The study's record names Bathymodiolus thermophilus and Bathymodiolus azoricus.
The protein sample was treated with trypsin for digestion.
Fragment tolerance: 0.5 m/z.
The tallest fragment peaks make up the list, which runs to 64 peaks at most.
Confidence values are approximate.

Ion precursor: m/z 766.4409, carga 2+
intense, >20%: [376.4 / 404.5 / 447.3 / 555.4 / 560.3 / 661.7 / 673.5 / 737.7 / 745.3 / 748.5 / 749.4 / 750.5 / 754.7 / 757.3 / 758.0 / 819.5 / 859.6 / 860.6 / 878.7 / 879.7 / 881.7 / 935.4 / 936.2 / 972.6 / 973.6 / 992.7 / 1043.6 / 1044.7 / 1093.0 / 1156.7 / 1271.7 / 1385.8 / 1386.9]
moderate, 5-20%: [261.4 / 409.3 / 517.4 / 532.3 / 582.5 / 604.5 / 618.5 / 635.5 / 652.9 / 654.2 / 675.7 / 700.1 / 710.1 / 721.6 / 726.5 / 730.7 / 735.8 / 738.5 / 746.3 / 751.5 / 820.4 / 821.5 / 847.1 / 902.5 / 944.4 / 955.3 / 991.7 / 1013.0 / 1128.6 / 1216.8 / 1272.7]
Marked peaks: b2 261.4, b3 376.4, y4 404.5, y5 517.4, a5 532.3, b5 560.3, b6 673.5, y13^2 710.1, y7 745.3, y7 isotope 746.3, precursor-18^2 757.3, y8 859.6, y8 isotope 860.6, b8 902.5, y9 972.6, y9 isotope 973.6, y10 1043.6, y10 isotope 1044.7, b10 1128.6, y11 1156.7, y12 1271.7, b13 1385.8, b13 isotope 1386.9
Top hit: IFDLAINDILSGIK - confident, 99%
Calculated monoisotopic mass: 1530.8657 Da
Cleavages seen: 11 of 13
Stretches of unproven order: S11-I13